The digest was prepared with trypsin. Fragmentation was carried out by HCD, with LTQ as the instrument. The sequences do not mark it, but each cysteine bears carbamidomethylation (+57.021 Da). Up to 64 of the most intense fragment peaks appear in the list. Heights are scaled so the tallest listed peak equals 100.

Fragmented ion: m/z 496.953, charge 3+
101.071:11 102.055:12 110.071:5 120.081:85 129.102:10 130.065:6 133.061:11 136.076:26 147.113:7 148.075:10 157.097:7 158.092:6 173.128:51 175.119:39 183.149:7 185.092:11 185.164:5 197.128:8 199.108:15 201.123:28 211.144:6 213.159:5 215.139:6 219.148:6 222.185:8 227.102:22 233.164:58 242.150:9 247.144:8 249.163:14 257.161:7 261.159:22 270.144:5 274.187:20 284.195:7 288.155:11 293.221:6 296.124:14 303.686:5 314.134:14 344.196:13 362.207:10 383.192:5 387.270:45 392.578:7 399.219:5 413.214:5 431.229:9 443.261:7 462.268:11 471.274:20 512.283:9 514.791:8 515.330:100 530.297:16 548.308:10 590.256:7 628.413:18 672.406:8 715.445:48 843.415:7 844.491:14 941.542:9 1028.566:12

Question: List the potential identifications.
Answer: FLTVSPESIQLVR (99%)

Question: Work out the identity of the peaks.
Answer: 175.119 [y1] | 274.187 [y2] | 387.270 [y3] | 515.330 [y4] | 628.413 [y5] | 715.445 [y6] | 844.491 [y7] | 941.542 [y8] | 471.274 [y8++] | 1028.566 [y9] | 514.791 [y9++] | 261.159 [b2] | 362.207 [b3] | 548.308 [b5] | 158.092 [y1-NH3] | 257.161 [y2-NH3] | 462.268 [y8-H2O++] | 344.196 [b3-H2O] | 443.261 [b4-H2O] | 530.297 [b5-H2O] | 233.164 [a2] | 157.097 [int(SP-CO)] | 173.128 [int(TV-CO)] | 185.092 [int(SP)] | 185.164 [int(LV-CO)] | 197.128 [int(LT-H2O)] | 199.108 [int(PE-CO)] | 201.123 [int(TV)] | 213.159 [int(LV)] | 215.139 [int(LT)] | 227.102 [int(PE)] | 242.150 [int(IQ)] | 270.144 [int(TVS-H2O)] | 288.155 [int(TVS)] | 296.124 [int(SPE-H2O)] | 314.134 [int(SPE)] | 101.071 [imm(Q)] | 102.055 [imm(E)] | 120.081 [imm(F)]

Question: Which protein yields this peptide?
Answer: Adenosine kinase 1 (ADK1, Q9SF85), residues 170 to 182; it is shared, with other genes numbering 2.

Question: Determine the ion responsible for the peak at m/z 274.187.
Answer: The identity of the m/z 274.187 peak is y2: the last 2 residues (VR), charge 1+.

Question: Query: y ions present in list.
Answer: y1, y2, y3, y4, y5, y6, y7, y8 and y9.